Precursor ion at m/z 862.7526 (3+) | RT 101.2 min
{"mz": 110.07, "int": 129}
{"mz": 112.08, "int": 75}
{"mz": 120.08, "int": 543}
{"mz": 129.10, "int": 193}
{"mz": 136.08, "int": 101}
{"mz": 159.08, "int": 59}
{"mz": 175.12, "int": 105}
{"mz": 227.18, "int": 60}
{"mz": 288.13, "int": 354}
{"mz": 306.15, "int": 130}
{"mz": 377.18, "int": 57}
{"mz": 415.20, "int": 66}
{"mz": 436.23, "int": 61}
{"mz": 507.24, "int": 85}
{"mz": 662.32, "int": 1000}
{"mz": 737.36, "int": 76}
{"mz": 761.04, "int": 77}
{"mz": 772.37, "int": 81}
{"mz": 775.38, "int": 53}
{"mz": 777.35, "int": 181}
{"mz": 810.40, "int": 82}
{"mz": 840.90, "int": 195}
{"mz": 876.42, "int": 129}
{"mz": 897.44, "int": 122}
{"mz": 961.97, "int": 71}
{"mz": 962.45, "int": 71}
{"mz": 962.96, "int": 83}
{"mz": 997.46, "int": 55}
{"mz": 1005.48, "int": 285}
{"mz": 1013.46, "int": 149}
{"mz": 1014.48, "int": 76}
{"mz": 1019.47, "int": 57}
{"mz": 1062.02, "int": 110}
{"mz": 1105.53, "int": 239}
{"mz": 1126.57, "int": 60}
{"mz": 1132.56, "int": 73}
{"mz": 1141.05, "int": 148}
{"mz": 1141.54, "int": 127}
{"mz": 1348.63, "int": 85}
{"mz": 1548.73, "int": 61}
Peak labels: y1 +R (175.12); y3 +NF (436.23); y5 +PE (662.32); y6 +D (777.35); y7 +V (876.42); y8(2+) +H (507.24); y9 +L (1126.57); y12(2+) +C[Propionamide]DK (772.37); y13(2+) +H (840.90); y14(2+) +L (897.44); y15(2+) +E (961.97); y16(2+) +S (1005.48); y17(2+) +L (1062.02); y18(2+) +S (1105.53); y19(2+) +A (1141.05); y19(3+) (761.04); b2 +GT (159.08); b3 +F (306.15); b4 +A (377.18); b17(2+) (962.96); b3-H2O (288.13); imm H (110.07); imm F (120.08)
Putative peptide: GTFASLSELHC[Propionamide]DKLHVDPENFR
Estimated probability: 70%

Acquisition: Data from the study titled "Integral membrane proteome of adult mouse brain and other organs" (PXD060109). The sample was sourced from Mus musculus. Sample conditions: genotype: wild type; material: lung; extract: integral membrane fraction (carbonate-extracted); time: adult. The protease here was trypsin.